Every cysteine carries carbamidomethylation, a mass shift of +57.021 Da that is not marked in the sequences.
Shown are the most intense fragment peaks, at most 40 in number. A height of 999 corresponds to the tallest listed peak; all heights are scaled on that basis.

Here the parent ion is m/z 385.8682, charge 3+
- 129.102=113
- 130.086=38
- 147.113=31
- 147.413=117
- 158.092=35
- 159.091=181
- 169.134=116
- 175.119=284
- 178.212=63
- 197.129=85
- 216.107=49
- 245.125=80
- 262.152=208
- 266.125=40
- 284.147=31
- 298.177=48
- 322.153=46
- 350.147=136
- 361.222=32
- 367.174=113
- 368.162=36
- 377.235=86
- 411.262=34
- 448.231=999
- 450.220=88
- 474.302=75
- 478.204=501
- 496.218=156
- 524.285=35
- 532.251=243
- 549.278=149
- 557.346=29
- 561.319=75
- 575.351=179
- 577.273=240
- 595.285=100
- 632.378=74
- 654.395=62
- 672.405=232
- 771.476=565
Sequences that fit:
* ETHQVIWSR: confident, 99%
Modifications: none; Monoisotopic mass: 1154.5833 Da; Intensity explained: 56%; Bonds covered: 6 of 8; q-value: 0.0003; Source protein: 1-phosphatidylinositol 4,5-bisphosphate phosphodiesterase gamma (LOC113505041, A0A7E5WSW5); Protein's organism: Trichoplusia ni; Neutral mass: 1154.583 Da
Fragment ions:
y_1: 175.119
y_2: 262.152
y_3: 448.231
y_4: 561.319
b_3: 368.162
b_4: 496.218
b_5: 595.285
y_1-NH3: 158.092
y_2-NH3: 245.125
y_3-NH3^2: 216.107
b_3-H2O: 350.147
b_4-H2O: 478.204
b_5-H2O: 577.273
int HQ: 266.125
int THQ: 367.174
immonium W: 159.091

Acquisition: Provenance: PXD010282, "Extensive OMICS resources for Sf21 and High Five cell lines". Organisms in this study: Spodoptera frugiperda and Trichoplusia ni. Experimental condition: strain: High Five; material: cells; extract: tryptic peptides, high pH reversed-phase prefractionated; method: MaxQuant Andromeda peak list, HCD FTMS. enzyme=trypsin. Fragments with a clear isotope pattern were recalculated as singly charged ions.